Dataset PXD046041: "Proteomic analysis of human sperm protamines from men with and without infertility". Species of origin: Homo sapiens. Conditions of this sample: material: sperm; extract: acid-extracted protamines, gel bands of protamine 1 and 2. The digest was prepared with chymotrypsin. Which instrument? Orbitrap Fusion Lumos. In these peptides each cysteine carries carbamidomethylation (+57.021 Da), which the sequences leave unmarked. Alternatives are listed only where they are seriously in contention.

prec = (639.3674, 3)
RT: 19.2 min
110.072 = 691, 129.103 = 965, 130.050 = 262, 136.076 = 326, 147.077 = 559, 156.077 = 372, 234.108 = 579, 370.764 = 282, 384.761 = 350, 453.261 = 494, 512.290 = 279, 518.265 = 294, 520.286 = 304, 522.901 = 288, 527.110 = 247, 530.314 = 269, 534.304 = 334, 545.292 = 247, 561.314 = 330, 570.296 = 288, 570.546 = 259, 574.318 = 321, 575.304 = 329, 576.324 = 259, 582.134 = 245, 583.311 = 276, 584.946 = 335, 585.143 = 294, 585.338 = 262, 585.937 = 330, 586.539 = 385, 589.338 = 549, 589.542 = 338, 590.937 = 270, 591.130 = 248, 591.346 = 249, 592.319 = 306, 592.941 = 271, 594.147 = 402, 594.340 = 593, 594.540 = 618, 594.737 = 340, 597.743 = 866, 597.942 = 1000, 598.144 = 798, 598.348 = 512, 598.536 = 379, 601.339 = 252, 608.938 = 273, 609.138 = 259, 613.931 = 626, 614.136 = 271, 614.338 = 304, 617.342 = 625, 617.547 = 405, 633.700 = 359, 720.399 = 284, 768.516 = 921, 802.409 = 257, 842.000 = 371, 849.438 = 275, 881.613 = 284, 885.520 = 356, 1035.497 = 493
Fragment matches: b7 = 768.516, y2 = 234.108, y1 = 147.077, y9 = 1035.497, b15^2 = 842.000, precursor-NH3^3 = 633.700, b16^2 = 885.520, b7^2 = 384.761, y9^2 = 518.265, b8 = 881.613, y6 = 720.399, y7 = 849.438, y1-NH3 = 130.050
Putative peptide: KRLVSALIGEEKETKSQ
Confidence: 90%
Mods: none | Elemental formula: C82H146N24O28 | Mass error: +3.4 ppm | Matched intensity: 21% | Backbone bonds with an ion: 6 of 16 | Protein: A-kinase anchor protein 4 (AKAP4, Q5JQC9) | Peptide ends: one end was not made by the enzyme | Order not shown by the fragments: K1-L7, G9-E10, K12-K15